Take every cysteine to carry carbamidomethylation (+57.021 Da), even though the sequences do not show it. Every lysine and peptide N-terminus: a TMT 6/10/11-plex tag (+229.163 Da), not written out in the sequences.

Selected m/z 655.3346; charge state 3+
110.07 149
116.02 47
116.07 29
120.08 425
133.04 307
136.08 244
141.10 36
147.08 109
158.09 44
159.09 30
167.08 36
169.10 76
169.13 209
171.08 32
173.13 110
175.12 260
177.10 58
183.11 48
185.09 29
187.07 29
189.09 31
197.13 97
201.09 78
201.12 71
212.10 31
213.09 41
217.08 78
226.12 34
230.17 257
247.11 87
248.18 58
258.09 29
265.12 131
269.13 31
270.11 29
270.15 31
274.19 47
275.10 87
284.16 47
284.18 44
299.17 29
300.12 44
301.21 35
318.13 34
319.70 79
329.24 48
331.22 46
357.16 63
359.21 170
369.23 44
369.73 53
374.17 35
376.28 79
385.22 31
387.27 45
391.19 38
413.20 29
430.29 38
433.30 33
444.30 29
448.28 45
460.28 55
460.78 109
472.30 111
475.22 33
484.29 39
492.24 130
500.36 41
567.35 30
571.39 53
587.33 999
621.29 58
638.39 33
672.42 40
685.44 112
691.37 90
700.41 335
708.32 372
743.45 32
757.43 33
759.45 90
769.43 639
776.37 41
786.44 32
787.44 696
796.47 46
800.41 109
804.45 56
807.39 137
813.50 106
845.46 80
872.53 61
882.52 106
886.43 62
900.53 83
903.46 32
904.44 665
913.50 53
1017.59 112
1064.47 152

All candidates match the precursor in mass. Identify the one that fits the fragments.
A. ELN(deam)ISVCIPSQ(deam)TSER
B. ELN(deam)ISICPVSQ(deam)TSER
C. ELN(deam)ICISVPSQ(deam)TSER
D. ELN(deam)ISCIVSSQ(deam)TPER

B fits best. A count of matched b and y ions gives 10 for A, 14 for B, 10 for C and 7 for D.

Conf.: 99%
Annotation: imm(C(cam)) 133.04, y1-NH3 158.09, int(PV-CO) 169.13, int(TS-H2O) 171.08, int(IS-CO) 173.13, y1 175.12, int(IS-H2O) 183.11, int(TS) 189.09, int(PV) 197.13, int(IS) 201.12, int(SQ(deam)) 217.08, tag ion 230.17, int(CP) 258.09, int(PVS) 284.16, int(SQ(deam)T-H2O) 300.12, int(SQ(deam)T) 318.13, a1 331.22, int(CPV) 357.16, b1 359.21, y3-NH3 374.17, y3 391.19, int(PVSQ(deam)) 413.20, a2 444.30, b2 472.30, y4-NH3 475.22, y4 492.24, b3 587.33, y5 621.29, a4 672.42, b4 700.41, y6 708.32, a5 759.45, b5-H2O 769.43, b5 787.44, y7 807.39, a6 872.53, b6-H2O 882.52, y8-H2O 886.43, b6 900.53, y8 904.44, y9 1064.47